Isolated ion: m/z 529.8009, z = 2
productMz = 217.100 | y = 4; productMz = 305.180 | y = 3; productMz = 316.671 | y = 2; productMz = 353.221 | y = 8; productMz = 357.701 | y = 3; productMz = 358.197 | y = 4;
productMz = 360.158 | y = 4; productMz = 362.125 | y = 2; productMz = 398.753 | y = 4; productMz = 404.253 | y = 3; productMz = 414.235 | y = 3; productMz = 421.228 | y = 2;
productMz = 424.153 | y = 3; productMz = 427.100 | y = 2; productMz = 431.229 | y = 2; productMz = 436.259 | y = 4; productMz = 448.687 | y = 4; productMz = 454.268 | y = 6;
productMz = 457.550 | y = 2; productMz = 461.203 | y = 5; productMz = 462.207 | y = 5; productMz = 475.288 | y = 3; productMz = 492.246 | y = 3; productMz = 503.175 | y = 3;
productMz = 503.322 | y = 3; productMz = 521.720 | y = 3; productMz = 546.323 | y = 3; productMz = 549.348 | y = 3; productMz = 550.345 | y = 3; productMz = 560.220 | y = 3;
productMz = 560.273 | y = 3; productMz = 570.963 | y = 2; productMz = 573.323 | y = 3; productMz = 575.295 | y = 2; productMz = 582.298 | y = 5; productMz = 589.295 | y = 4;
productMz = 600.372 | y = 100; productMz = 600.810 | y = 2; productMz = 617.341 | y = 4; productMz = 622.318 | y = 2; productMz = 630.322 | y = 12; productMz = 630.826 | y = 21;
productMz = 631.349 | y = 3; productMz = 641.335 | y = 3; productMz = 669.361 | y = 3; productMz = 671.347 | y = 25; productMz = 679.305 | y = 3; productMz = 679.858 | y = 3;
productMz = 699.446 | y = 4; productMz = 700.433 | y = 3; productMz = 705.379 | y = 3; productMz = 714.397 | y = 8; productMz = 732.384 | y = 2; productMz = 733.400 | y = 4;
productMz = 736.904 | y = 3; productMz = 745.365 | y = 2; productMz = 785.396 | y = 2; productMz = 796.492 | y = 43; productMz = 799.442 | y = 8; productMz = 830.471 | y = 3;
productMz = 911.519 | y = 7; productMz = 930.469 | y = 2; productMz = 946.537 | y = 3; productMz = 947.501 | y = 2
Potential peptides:
1. FDPVPVGVTK [very high]
Mass error: +6.1 ppm | Intensity explained: 44% | Bond coverage: 6 of 9 | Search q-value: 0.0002 | Source protein: ATP-dependent RNA helicase A (DHX9, Q08211) | Residues: 699-708 | Taxon: Homo sapiens | Neutral mass: 1057.587 Da | Termini: one end was not made by the enzyme | Stretches of unproven order: G7-K10
Peak identities: internal VPVG = 353.221, b3 = 360.158, y8++ = 398.753, y4 = 404.253, internal PVGVT = 454.268, y5 = 503.322, y6 = 600.372, y7 = 699.446, y8 = 796.492, y9 = 911.519

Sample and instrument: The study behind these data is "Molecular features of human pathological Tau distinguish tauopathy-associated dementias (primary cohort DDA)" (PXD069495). Taxon: Homo sapiens. enzyme=trypsin. Measurements were performed with timsTOF Pro as the instrument.